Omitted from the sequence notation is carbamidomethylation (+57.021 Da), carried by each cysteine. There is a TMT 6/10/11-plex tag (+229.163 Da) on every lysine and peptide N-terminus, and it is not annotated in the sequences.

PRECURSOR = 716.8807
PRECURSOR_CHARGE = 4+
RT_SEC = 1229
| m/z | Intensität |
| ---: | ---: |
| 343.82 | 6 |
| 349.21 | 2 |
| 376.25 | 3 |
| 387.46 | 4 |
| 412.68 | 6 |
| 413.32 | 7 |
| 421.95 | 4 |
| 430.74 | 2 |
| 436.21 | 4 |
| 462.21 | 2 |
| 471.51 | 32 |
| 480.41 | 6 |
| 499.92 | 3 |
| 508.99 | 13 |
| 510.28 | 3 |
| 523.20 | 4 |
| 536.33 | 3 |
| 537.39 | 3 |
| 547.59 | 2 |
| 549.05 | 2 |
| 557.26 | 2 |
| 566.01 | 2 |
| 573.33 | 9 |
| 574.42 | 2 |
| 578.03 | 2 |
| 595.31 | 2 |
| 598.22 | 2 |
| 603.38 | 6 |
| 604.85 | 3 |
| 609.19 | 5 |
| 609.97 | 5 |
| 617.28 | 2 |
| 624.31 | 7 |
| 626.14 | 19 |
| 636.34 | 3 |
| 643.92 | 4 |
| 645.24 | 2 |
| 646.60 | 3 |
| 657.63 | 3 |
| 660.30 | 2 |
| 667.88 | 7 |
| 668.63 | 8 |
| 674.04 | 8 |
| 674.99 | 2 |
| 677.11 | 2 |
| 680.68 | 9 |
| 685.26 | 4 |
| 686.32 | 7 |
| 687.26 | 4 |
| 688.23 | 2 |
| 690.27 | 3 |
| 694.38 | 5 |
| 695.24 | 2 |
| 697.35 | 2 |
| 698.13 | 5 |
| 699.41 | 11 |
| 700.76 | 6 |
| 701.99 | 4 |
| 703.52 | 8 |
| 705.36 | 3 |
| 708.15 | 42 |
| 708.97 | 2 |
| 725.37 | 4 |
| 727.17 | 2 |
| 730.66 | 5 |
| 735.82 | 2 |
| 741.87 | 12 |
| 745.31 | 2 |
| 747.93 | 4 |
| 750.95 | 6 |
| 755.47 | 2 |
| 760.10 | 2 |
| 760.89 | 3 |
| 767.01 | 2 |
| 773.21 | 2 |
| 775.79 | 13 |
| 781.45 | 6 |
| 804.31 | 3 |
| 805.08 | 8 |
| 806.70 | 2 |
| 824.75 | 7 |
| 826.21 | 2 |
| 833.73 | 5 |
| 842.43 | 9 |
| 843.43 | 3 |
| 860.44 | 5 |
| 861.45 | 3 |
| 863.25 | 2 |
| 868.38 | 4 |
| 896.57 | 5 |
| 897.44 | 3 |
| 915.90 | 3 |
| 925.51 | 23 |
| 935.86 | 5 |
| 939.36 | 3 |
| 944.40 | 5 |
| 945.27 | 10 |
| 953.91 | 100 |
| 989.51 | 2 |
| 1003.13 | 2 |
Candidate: ATGGGLSSVGGGSSTIKYTTTSSSSR
ID confidence: 0.99
Next best: n/a
Modified residues: only the fixed ones
Monoisotopic mass: 2863.4929 Da
Neutral mass: 2863.494 Da
What each peak is:
349.21 y3
436.21 y4
508.99 b10²⁺
523.20 y5
573.33 b5
574.42 b5 13C
624.31 y6
686.32 b6
725.37 y7
842.43 b8-H2O
843.43 b8-H2O 13C
860.44 b8
861.45 b8 13C
953.91 y17²⁺
989.51 y9

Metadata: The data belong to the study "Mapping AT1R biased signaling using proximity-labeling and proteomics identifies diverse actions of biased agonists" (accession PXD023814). The sample under study is from Homo sapiens. Recorded for this sample: material: cells (streptavidin-enriched proximity-labeled proteins); genotype: doxycycline-inducible AT1R-APEX overexpression; extract: biotin-streptavidin enrichment; method: TMT multiplexed labeling, Orbitrap. Protein cleavage by trypsin. The fragmentation method was CID. Expect fragment mass errors of up to 0.5 m/z.